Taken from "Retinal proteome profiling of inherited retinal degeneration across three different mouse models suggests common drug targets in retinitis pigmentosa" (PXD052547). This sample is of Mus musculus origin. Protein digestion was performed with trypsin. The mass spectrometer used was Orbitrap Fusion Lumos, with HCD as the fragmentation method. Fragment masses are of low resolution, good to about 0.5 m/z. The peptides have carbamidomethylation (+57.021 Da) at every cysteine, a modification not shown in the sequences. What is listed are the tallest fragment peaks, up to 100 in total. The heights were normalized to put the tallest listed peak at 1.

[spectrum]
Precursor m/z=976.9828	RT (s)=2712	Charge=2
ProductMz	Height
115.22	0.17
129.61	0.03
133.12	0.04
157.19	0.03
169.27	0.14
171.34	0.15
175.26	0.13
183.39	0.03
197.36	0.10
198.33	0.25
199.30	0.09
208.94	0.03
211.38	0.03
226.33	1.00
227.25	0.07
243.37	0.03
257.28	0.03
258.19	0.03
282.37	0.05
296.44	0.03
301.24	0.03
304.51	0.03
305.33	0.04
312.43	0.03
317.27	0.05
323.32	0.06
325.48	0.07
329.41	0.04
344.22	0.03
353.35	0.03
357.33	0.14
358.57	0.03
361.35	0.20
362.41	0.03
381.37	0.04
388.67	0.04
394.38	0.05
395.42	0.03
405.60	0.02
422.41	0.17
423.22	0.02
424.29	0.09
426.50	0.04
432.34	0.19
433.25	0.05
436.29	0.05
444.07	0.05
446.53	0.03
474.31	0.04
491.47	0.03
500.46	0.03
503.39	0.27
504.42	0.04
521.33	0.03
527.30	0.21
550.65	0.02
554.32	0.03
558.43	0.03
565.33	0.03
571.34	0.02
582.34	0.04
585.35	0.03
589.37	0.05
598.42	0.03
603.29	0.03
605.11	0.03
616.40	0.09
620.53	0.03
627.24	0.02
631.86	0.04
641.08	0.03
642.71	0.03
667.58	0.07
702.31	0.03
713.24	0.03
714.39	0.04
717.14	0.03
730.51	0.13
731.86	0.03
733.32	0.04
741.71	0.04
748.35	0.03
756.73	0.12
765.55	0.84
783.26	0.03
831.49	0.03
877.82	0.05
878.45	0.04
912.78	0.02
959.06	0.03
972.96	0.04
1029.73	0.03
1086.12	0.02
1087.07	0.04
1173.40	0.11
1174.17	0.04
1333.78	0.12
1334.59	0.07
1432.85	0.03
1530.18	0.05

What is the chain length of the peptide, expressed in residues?
Residue count: 19.

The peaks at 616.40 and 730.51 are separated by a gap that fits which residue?
The separation is 114.11, consistent with asparagine (N) at residue mass 114.04.

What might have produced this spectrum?
VVPQPVCSNGGQNLAAGER
How sure: 0.99

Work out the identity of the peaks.
765.55 [y15²⁺], 503.39 [y5 or b5-H2O], 361.35 [y3], 432.34 [y4], 171.34 [a2], 175.26 [y1], 730.51 [y7], 1333.78 [y13], 756.73 [y15-H2O²⁺], 424.29 [b4], 616.40 [y6], 199.30 [b2], 1334.59 [y13 iso1], 433.25 [y4 iso1], 157.19 [y1-H2O], 296.44 [b3], 362.41 [y3 iso1], 620.53 [b6], 598.42 [y6-H2O]

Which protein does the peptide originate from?
Cyclic nucleotide-gated channel beta-1 (Cngb1, E1AZ71), residues 145 to 163.

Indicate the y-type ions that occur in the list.
y1, y3, y4, y6, y7, y13 and y15.